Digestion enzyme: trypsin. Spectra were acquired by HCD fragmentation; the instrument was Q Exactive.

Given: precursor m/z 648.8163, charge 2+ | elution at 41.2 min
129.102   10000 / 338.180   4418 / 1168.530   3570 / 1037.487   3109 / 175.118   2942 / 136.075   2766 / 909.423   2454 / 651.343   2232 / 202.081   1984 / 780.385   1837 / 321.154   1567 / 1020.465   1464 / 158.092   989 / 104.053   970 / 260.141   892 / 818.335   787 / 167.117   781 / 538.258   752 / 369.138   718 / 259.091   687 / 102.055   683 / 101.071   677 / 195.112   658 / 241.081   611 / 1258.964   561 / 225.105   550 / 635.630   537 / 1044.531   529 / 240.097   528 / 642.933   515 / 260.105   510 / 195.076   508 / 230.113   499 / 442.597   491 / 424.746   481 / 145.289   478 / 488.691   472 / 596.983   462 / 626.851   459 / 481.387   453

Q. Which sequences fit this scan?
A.
  KMQEELAEYR - 99%

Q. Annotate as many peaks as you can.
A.
175.118 → y1
338.180 → y2
538.258 → y4
651.343 → y5
780.385 → y6
909.423 → y7
1037.487 → y8
1168.530 → y9
260.141 → b2
158.092 → y1-NH3
321.154 → y2-NH3
1020.465 → y8-NH3
241.081 → EE-H2O internal
259.091 → EE internal
260.105 → MQ internal
101.071 → imm Q
102.055 → imm E
104.053 → imm M
136.075 → imm Y